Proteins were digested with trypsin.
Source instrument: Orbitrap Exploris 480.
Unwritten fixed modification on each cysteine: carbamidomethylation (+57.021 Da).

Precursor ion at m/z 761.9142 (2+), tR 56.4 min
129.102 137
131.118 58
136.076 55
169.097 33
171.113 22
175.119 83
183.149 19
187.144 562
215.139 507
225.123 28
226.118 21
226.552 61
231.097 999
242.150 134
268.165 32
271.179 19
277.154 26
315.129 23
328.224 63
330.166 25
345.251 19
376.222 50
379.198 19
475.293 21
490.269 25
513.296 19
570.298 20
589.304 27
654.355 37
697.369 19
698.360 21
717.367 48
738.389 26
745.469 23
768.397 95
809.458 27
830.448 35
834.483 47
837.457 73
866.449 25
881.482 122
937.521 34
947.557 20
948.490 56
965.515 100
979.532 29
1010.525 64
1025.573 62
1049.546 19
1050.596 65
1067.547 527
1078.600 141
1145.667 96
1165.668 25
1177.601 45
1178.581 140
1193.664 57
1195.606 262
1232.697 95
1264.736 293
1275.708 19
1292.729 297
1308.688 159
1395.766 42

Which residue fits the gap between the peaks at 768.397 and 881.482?
For a gap of 113.085, the match is leucine or isoleucine (L/I), with residue mass 113.084.

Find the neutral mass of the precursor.
The value is 1521.814 Da, the product of (m/z − 1.00728) and 2.

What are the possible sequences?
#1 TIIQGELNRPAVPD, probability 99%

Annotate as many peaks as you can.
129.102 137 ?
131.118 58 ?
136.076 55 ?
169.097 33 int. PA
171.113 22 int. AV
175.119 83 ?
183.149 19 ?
187.144 562 a2+
215.139 507 b2+
225.123 28 ?
226.118 21 ?
226.552 61 ?
231.097 999 y2+
242.150 134 int. IQ
268.165 32 int. PAV
271.179 19 ?
277.154 26 ?
315.129 23 int. QGE
328.224 63 b3+
330.166 25 y3+
345.251 19 ?
376.222 50 ?
379.198 19 ?
475.293 21 ?
490.269 25 ?
513.296 19 ?
570.298 20 ?
589.304 27 y11-H2O++
654.355 37 y6+
697.369 19 ?
698.360 21 ?
717.367 48 ?
738.389 26 ?
745.469 23 ?
768.397 95 y7+
809.458 27 ?
830.448 35 ?
834.483 47 ?
837.457 73 ?
866.449 25 ?
881.482 122 y8+
937.521 34 ?
947.557 20 ?
948.490 56 ?
965.515 100 ?
979.532 29 ?
1010.525 64 y9+
1025.573 62 b9+
1049.546 19 y10-H2O+
1050.596 65 ?
1067.547 527 y10+
1078.600 141 ?
1145.667 96 ?
1165.668 25 a11+
1177.601 45 y11-H2O+
1178.581 140 y11-NH3+
1193.664 57 b11+
1195.606 262 y11+
1232.697 95 ?
1264.736 293 a12+
1275.708 19 b12-NH3+
1292.729 297 b12+
1308.688 159 y12+
1395.766 42 ?